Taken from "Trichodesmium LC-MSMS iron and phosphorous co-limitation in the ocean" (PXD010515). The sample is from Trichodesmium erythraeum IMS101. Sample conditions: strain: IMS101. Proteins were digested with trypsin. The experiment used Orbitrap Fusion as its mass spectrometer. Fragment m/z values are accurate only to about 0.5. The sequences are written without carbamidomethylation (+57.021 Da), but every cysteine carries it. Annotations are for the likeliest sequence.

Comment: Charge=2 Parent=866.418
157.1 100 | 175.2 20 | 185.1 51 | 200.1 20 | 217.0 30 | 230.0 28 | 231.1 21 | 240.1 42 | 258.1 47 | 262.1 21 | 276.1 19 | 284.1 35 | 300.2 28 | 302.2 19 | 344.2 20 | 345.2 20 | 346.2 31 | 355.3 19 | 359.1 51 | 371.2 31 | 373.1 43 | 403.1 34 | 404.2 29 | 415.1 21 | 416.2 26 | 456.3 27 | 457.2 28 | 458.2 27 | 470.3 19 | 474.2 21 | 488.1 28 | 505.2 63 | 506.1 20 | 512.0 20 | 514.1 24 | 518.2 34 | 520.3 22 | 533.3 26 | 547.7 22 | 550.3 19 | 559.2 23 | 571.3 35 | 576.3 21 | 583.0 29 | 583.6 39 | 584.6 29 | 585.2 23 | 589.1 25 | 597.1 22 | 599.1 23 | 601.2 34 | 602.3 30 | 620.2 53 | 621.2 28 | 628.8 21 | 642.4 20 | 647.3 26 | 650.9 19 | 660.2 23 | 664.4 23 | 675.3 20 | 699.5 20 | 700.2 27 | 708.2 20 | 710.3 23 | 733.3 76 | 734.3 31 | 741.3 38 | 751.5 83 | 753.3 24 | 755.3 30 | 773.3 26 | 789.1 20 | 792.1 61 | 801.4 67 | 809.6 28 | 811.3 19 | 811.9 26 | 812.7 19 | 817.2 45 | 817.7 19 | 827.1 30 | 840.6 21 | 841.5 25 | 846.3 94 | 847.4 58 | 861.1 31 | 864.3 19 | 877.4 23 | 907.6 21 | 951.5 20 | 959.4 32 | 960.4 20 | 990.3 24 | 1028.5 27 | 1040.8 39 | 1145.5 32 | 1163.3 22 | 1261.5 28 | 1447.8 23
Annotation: 276.1 (y2 +EK) | 505.2 (y4 +ND) | 620.2 (y5 +D) | 733.3 (y6 +L) | 846.3 (y7 +I) | 959.4 (y8 +I) | 1145.5 (y10 +DA) | 185.1 (b2 +AI) | 773.3 (b8) | 488.1 (y4-NH3) | 755.3 (b8-H2O) | 157.1 (a2) | 258.1 (a3) | 559.2 (a6) | 506.1 (y4 13C) | 621.2 (y5 13C) | 734.3 (y6 13C) | 847.4 (y7 13C) | 960.4 (y8 13C)
Top candidate: AITDADDAIILDNDEK [confident]
PTMs: none
Theoretical neutral mass: 1730.8210 Da
Intensity explained: 27%
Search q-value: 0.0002
Observed mass: 1730.821 Da
Order not fixed by the main ion series: A1-I2, T3-D6, D7-A8, N13-D14, E15-K16